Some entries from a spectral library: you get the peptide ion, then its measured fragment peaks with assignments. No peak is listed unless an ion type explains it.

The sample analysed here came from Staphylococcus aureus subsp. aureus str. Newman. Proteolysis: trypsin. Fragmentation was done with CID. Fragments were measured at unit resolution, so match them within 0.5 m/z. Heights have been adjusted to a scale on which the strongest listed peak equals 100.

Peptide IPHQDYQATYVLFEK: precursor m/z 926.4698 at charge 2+
536.37/2% y4
537.43/1% y4 M+1
821.70/100% y13++
870.26/9% y14++
917.83/2% precursor-H2O++
1261.71/3% y10
1262.84/2% y10 M+1
1316.82/3% b11
1317.85/2% b11 M+1
1376.85/4% y11
1377.84/4% y11 M+1
1504.81/3% y12
1505.85/3% y12 M+1
Conf.: 99%

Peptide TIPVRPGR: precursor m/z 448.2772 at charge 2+
187.09/14% a2
311.32/3% y3-H2O
329.15/5% y3
341.28/100% y6++
438.98/18% precursor-H2O++
681.43/29% y6
682.42/6% y6 M+1
Conf.: 99%